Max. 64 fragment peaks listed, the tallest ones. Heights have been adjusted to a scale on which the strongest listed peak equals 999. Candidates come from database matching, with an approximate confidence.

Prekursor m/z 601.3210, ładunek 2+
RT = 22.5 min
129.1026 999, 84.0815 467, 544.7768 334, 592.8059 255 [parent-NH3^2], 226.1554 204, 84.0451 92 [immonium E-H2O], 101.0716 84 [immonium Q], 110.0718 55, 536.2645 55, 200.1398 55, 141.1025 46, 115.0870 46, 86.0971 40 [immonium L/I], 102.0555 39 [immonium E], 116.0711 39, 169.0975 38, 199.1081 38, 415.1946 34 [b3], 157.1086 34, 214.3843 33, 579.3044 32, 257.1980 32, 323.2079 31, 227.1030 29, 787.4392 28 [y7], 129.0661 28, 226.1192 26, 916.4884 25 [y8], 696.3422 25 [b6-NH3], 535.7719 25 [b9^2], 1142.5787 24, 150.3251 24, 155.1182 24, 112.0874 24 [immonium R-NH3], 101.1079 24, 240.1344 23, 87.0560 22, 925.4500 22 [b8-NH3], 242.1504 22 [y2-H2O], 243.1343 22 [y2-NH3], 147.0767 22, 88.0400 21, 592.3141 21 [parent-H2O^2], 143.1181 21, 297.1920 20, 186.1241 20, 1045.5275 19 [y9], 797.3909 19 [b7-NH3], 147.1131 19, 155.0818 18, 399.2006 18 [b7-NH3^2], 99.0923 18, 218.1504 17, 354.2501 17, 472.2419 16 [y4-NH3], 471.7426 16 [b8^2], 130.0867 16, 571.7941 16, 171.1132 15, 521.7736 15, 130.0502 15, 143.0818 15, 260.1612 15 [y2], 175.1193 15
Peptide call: REEAARTQQL
Confidence: 99%
Modified residues: none
Calculated monoisotopic mass: 1200.6211 Da
Mass error: +5.3 ppm
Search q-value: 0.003
Protein: Ubiquinol-cytochrome-c reductase complex assembly factor 3 (UQCC3, Q6UW78)
Residues whose order the peaks leave open: A4-Q8

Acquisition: The sample was prepared from Homo sapiens. Experimental condition: strain: HAP1; material: cultured cells; extract: HLA class I immunopeptides (W6/32 immunoprecipitation). There was no protease digestion in this experiment. The instrument in this experiment was Q Exactive HF; ions were fragmented by HCD.